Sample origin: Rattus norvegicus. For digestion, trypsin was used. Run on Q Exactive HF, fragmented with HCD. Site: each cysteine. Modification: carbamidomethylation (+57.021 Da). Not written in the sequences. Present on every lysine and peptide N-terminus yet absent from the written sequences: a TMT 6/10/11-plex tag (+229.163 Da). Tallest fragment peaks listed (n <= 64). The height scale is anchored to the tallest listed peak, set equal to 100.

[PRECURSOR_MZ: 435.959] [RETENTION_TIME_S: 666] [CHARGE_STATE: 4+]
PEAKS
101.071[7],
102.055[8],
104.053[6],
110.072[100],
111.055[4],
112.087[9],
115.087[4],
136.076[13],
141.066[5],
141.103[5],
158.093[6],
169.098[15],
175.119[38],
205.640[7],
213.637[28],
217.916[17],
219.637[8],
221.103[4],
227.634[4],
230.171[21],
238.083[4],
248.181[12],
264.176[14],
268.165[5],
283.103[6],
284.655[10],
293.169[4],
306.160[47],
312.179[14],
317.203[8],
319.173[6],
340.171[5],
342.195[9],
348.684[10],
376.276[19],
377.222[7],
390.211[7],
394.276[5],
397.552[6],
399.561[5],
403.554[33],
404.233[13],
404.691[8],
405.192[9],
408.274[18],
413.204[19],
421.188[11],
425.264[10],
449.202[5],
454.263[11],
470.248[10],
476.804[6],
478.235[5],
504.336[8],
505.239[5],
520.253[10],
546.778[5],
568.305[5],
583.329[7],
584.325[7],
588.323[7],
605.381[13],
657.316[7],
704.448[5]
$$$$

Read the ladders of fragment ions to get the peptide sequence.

In neutral form, the 4+ precursor at m/z 435.959 has a mass of 1739.807 Da.

For the y series, read from the C-terminus and start from water plus a proton (19.018):
y1 175.119: +156.101 = R
y2 306.160: +131.041 = M
y3 421.188: +115.028 = D
y4 520.253: +99.065 = V
y5 657.316: +137.063 = H
From the last y ion to the intact peptide (MH+): 1083.50 = a gap, left open

b-ion series, N-terminus onward, starting at 1.007 (a proton):
b1 317.203: +316.196 = S with the terminal +229.16
b2 454.263: +137.060 = H
b3 568.305: +114.042 = N

Joining the ladders at b 568.305 and y 657.316: 516.20 = a gap, left open

Reading, N- to C-terminus: SHN[516.20]HVDMR (unresolved stretches are given as masses).

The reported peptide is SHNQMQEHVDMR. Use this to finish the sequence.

QMQE accounts for the 516.20 gap (calc. 516.200).
Total: 1739.803 Da calculated, 1739.807 Da from the precursor.

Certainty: 0.99
Fragment ions:
- 175.119: y1
- 306.160: y2
- 421.188: y3
- 520.253: y4
- 657.316: y5
- 317.203: b1
- 454.263: b2
- 227.634: b2++
- 568.305: b3
- 284.655: b3++
- 348.684: b4++
- 478.235: b6++
- 158.093: y1-NH3
- 449.202: y7-NH3++
- 340.171: b4-NH3++
- 101.071: Q immonium
- 102.055: E immonium
- 104.053: M immonium
- 110.072: H immonium
- 112.087: R-NH3 immonium
- 230.171: cleaved tag